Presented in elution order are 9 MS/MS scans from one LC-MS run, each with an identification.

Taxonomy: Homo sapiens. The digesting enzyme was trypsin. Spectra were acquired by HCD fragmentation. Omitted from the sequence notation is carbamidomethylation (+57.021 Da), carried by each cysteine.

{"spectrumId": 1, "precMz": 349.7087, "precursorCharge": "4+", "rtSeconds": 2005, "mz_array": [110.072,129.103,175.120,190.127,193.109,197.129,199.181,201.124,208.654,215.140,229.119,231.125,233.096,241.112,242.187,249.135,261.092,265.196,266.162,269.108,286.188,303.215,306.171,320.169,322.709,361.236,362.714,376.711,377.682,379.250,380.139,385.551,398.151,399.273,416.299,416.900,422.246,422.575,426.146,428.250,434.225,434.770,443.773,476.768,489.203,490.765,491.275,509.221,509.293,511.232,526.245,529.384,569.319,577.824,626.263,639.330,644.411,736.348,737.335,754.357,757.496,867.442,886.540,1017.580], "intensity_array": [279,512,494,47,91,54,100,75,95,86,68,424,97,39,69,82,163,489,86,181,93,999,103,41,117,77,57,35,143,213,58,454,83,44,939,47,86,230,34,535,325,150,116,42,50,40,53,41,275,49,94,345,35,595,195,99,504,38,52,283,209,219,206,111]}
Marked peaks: 110.07 immonium H, 175.12 y1, 190.13 b3 2+, 201.12 ID-CO internal, 208.65 y3 2+, 229.12 ID internal, 233.10 ME-CO internal, 241.11 HM-CO internal, 242.19 b2, 261.09 ME internal, 265.20 y4 2+, 266.16 KH internal, 269.11 HM internal, 286.19 y2-NH3, 303.22 y2, 320.17 b5 2+, 322.71 y5 2+, 361.24 b3-H2O, 376.71 b6 2+, 379.25 b3, 380.14 HME-H2O internal, 385.55 y9 3+, 398.15 HME internal, 399.27 y3-NH3, 416.30 y3, 428.25 y10 3+, 434.23 b7 2+, 434.77 y7-H2O 2+, 443.77 y7 2+, 489.20 MEID internal, 490.77 b8 2+, 509.29 y8 2+, 511.23 HMEI internal, 526.25 KHME internal, 529.38 y4, 577.82 y9 2+, 639.33 b5, 644.41 y5, 757.50 y6, 867.44 b7, 886.54 y7, 1017.58 y8
First choice: IKHMEIDIIKR [0.99]
Chemical formula: C62H110N18O16S | Bond coverage: 10 of 10 | Source protein: Vacuolar protein sorting-associated protein 26B (VPS26B, Q4G0F5) | Position in protein: 202-212

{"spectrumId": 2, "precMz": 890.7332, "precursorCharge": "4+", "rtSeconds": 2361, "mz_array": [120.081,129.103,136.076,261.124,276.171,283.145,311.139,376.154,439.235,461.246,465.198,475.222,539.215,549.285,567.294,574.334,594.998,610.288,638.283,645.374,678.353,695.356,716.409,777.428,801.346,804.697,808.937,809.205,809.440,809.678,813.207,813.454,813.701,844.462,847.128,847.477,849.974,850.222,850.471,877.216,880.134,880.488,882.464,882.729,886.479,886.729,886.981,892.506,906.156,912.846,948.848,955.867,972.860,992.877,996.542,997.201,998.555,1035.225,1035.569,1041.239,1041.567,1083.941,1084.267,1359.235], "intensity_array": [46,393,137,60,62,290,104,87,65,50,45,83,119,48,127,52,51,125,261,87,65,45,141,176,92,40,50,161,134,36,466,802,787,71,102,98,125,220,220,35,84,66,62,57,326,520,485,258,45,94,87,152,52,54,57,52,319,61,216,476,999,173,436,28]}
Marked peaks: 120.08 immonium F, 136.08 immonium Y, 283.15 a2, 311.14 b2, 439.24 b3, 461.25 y4, 549.29 b4-H2O, 567.29 b4, 574.33 y5, 595.00 y16 3+, 645.37 y6, 695.36 b5, 716.41 y7, 813.21 y28 4+, 813.45 y28 4+ 13C, 813.70 y28 4+ 13C2, 844.46 y8, 849.97 y29 4+, 850.22 y29 4+ 13C, 850.47 y29 4+ 13C2, 880.49 b14-H2O 2+, 886.48 precursor-NH3 4+, 886.73 precursor-NH3 4+ 13C, 886.98 precursor-NH3 4+ 13C2, 906.16 b22 3+, 912.85 y24 3+, 948.85 b23 3+, 955.87 y25 3+, 998.56 y26 3+, 1041.24 y27 3+, 1041.57 y27 3+ 13C, 1083.94 y28 3+, 1084.27 y28 3+ 13C
First choice: YFKQQEVVLWRKGDIVRKSMSHQAAIASQR [0.90]
Chemical formula: C158H255N49O43S | Bond coverage: 12 of 29 | Source protein: Vacuolar protein sorting-associated protein 26B (VPS26B, Q4G0F5) | Position in protein: 284-313

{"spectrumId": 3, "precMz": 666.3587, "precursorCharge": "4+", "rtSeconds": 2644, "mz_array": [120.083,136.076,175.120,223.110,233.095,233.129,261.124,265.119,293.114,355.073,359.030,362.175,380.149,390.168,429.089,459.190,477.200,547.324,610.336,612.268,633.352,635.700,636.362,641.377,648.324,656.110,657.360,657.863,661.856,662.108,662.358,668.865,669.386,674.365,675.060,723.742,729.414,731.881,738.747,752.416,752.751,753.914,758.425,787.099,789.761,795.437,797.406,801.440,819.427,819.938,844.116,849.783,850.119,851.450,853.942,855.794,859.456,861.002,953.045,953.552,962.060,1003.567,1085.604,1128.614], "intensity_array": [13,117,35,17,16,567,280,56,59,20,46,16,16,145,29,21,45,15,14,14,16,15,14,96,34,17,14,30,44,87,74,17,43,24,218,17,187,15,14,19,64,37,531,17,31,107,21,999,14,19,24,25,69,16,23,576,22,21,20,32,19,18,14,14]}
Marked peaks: 120.08 immonium F, 136.08 immonium Y, 175.12 y1, 233.13 a2, 261.12 b2, 265.12 YT internal, 293.11 YE internal, 362.18 a3, 380.15 YES internal, 390.17 b3, 459.19 b4-H2O, 477.20 b4, 547.32 y5, 641.38 y16 3+, 661.86 precursor-H2O 4+, 662.11 precursor-NH3 4+, 662.36 precursor-NH3 4+ 13C, 675.06 y17 3+, 729.41 y18 3+, 758.43 y19 3+, 801.44 y20 3+, 855.79 y21 3+, 953.05 y16-NH3 2+, 953.55 y16-NH3 2+ 13C, 1003.57 y17-NH3 2+, 1128.61 y19-NH3 2+
First choice: PYESYTGQNVKLRYFLRATISR [0.90]
Chemical formula: C121H188N34O34 | Bond coverage: 8 of 21 | Source protein: Vacuolar protein sorting-associated protein 26B (VPS26B, Q4G0F5) | Position in protein: 115-136

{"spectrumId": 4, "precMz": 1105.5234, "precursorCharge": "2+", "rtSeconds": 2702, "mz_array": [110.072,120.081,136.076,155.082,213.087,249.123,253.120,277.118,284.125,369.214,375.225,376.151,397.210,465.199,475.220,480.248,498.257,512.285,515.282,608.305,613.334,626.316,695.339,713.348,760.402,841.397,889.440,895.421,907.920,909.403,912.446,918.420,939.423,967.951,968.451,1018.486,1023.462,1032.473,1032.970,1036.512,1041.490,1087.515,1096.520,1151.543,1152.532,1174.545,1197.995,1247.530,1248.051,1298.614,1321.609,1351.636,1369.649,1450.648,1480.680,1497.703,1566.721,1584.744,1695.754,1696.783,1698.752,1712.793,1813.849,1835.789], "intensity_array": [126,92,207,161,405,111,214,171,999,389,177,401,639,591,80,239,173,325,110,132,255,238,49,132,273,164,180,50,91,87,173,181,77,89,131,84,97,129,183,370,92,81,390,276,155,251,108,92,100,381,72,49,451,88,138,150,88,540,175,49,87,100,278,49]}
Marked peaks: 110.07 immonium H, 120.08 immonium F, 155.08 b2, 249.12 FT internal, 277.12 FE internal, 284.13 b3, 369.21 a4, 375.23 y3, 397.21 b4, 480.25 b5-H2O, 498.26 b5, 512.29 y4, 608.31 b6-H2O, 613.33 y5, 626.32 b6, 695.34 b7-H2O, 713.35 b7, 760.40 y6, 889.44 y7, 895.42 b9-NH3, 909.40 b16-H2O 2+, 912.45 b9, 918.42 b16 2+, 967.95 b17 2+, 968.45 b17 2+ 13C, 1023.46 b18-H2O 2+, 1032.47 b18 2+, 1032.97 b18 2+ 13C, 1036.51 y8, 1096.52 precursor-H2O 2+, 1151.54 y9, 1174.55 b11, 1298.61 y10, 1321.61 b12, 1351.64 y11-H2O, 1369.65 y11, 1450.65 b13, 1480.68 y12-NH3, 1497.70 y12, 1566.72 y13-H2O, 1584.74 y13, 1695.75 y14-NH3, 1698.75 b15, 1712.79 y14, 1813.85 y15
First choice: PGEITQSQAFDFEFTHVEK [0.99]
Chemical formula: C100H144N24O33 | Bond coverage: 17 of 18 | Source protein: Vacuolar protein sorting-associated protein 26B (VPS26B, Q4G0F5) | Position in protein: 96-114

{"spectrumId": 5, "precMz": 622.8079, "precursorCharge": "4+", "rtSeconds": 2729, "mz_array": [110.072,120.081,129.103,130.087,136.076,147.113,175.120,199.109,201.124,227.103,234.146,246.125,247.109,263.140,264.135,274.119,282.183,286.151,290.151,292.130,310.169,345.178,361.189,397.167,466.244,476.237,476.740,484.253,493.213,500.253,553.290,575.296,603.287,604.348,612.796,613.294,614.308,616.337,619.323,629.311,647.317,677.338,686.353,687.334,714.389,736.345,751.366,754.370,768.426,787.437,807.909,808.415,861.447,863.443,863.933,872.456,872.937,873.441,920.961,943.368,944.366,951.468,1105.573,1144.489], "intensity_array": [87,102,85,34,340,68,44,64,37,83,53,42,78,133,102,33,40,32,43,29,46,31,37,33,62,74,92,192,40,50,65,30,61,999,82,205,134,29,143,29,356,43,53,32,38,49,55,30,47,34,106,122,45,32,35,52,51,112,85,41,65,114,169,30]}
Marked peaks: 110.07 immonium H, 120.08 immonium F, 129.10 y1-H2O, 130.09 y1-NH3, 136.08 immonium Y, 147.11 y1, 199.11 PT internal, 227.10 PE internal, 234.15 y2, 286.15 b2, 345.18 y3-H2O, 397.17 MQH internal, 466.24 b4-H2O, 484.25 b4, 500.25 y4, 553.29 y9 2+, 614.31 y15 3+, 619.32 a5, 629.31 b5-H2O, 647.32 b5, 677.34 y11-NH3 2+, 714.39 y6, 736.35 PELMQH internal, 751.37 y12 2+, 807.91 y13 2+, 808.42 y13 2+ 13C, 861.45 y7, 920.96 y15 2+, 1105.57 y9
First choice: ERPTYPELMQHPFFTLHESK at M+1 [0.90]
Chemical formula: C114H167N29O32S | Bond coverage: 11 of 19 | Source protein: Dual specificity mitogen-activated protein kinase kinase 6 (MAP2K6, P52564) | Position in protein: 301-320

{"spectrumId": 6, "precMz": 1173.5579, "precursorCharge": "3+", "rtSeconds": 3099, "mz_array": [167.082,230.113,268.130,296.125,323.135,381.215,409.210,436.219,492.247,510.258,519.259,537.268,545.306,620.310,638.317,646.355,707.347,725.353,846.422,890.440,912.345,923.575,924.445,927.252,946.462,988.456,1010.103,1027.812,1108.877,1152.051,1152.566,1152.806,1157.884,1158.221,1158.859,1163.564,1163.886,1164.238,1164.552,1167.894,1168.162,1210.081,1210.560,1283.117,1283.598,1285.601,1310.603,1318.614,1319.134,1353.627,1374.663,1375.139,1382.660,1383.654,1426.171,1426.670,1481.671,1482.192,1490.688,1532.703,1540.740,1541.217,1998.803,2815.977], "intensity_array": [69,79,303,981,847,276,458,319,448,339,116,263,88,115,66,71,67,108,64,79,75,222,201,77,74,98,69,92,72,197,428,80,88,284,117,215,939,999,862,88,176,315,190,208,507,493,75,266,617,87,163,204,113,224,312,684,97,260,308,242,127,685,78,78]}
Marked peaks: 545.31 y5, 646.36 y6, 707.35 y12 2+, 1152.05 y19 2+, 1167.89 precursor-NH3 3+, 1283.12 y21 2+, 1285.60 y11, 1318.61 y22 2+, 1382.66 y23 2+, 1426.17 y24 2+, 1426.67 y24 2+ 13C, 1481.67 y25-NH3 2+, 1540.74 y26 2+
First choice: [Acetyl]-PGEITQSQAFDFEFTHVEKPYESYTGQNVK [0.90]
Chemical formula: C159H228N38O53 | Bond coverage: 10 of 29 | Source protein: Vacuolar protein sorting-associated protein 26B (VPS26B, Q4G0F5) | Position in protein: 96-125

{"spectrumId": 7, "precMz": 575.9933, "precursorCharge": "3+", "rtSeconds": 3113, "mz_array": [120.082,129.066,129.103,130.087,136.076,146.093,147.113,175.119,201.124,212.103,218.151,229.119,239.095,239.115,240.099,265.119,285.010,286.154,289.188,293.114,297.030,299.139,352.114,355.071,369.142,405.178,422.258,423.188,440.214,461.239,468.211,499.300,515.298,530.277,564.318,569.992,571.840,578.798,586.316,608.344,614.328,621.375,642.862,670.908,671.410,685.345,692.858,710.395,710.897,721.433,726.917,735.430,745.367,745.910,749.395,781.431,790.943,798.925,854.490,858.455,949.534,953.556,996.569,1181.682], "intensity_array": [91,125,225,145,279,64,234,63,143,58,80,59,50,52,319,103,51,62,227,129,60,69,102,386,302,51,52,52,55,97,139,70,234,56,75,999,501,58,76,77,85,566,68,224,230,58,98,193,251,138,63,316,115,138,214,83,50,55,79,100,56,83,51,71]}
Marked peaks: 175.12 y1, 201.12 EV-CO internal, 229.12 EV internal, 239.12 b2-H2O, 240.10 b2-NH3, 369.14 b3-NH3, 422.26 y7 2+, 468.21 b4-NH3, 515.30 y8 2+, 569.99 precursor-H2O 3+, 571.84 y9 2+, 621.38 y10 2+, 670.91 y11 2+, 671.41 y11 2+ 13C, 726.92 y12-NH3 2+, 735.43 y12 2+, 790.94 y13-NH3 2+
First choice: QQEVVLWRKGDIVR [0.90]
Chemical formula: C77H128N24O21 | Bond coverage: 7 of 13 | Source protein: Vacuolar protein sorting-associated protein 26B (VPS26B, Q4G0F5) | Position in protein: 287-300

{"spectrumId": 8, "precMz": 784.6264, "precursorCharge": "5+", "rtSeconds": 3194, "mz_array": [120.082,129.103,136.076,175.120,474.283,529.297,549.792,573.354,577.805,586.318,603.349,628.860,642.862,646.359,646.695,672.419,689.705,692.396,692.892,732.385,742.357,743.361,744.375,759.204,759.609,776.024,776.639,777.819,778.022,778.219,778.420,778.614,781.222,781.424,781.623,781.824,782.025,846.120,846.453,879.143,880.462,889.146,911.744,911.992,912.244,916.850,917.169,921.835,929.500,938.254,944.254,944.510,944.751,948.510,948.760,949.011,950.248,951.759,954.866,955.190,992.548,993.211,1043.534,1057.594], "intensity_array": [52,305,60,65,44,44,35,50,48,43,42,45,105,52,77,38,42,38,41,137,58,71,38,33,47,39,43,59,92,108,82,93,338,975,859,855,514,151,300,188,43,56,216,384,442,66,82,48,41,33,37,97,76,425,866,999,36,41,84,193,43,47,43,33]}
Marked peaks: 120.08 immonium F, 136.08 immonium Y, 175.12 y1, 474.28 y3, 529.30 b8 2+, 573.35 y4, 577.81 b9-NH3 2+, 586.32 b9 2+, 603.35 y13 3+, 642.86 b10 2+, 646.36 y14 3+, 646.70 y14 3+ 13C, 672.42 y5, 692.40 b11 2+, 692.89 b11 2+ 13C, 732.39 y16 3+, 781.22 precursor-NH3 5+, 781.42 b6, 846.12 y19 3+, 846.45 y19 3+ 13C, 879.14 y20 3+, 916.85 y21 3+, 944.51 b7, 954.87 b22 3+, 992.55 y23 3+, 1057.59 b8
First choice: KFSVRYYLNLVLIDEEERRYFKQQEVVLWR [0.90]
Chemical formula: C183H280N48O48 | Bond coverage: 14 of 29 | Source protein: Vacuolar protein sorting-associated protein 26B (VPS26B, Q4G0F5) | Position in protein: 265-294

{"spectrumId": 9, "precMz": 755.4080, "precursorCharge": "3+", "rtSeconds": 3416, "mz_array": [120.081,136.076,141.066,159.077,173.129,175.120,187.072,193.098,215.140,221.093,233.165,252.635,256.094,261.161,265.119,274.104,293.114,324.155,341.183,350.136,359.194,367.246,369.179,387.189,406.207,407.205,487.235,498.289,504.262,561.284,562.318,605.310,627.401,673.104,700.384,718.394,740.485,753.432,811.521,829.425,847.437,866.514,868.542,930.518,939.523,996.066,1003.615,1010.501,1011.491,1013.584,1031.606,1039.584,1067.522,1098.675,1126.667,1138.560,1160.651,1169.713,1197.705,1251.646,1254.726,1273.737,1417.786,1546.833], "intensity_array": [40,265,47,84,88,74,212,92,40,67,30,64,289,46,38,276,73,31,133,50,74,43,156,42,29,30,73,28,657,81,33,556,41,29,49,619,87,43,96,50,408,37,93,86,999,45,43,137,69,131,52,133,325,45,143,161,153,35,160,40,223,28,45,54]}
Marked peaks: 120.08 immonium F, 136.08 immonium Y, 159.08 a2, 175.12 y1, 187.07 b2, 193.10 GY-CO internal, 215.14 LT internal, 221.09 GY internal, 233.17 LF-CO internal, 252.64 y4 2+, 256.09 b3-H2O, 261.16 LF internal, 265.12 YE-CO internal, 274.10 b3, 293.11 YE internal, 350.14 GYE internal, 359.19 a4, 367.25 PIR internal, 369.18 b4-H2O, 387.19 b4, 407.21 y3, 487.24 y4-NH3, 498.29 b9-H2O 2+, 504.26 y4, 605.31 y5, 627.40 PIRLF internal, 700.38 y6-H2O, 718.39 y6, 740.49 PIRLFL internal, 753.43 b7, 829.43 y7-H2O, 847.44 y7, 866.51 b8, 930.52 y16-H2O 2+, 939.52 y16 2+, 996.07 y17 2+, 1010.50 y8, 1013.58 b9, 1039.58 y18 2+, 1067.52 y9, 1098.68 a10, 1126.67 b10, 1138.56 y10, 1169.71 a11, 1197.71 b11, 1251.65 y11, 1254.73 b12, 1417.79 b13, 1546.83 b14
First choice: GESIPIRLFLAGYELTPTMR [0.99]
Chemical formula: C103H166N26O29S | Bond coverage: 15 of 19 | Source protein: Vacuolar protein sorting-associated protein 26B (VPS26B, Q4G0F5) | Position in protein: 241-260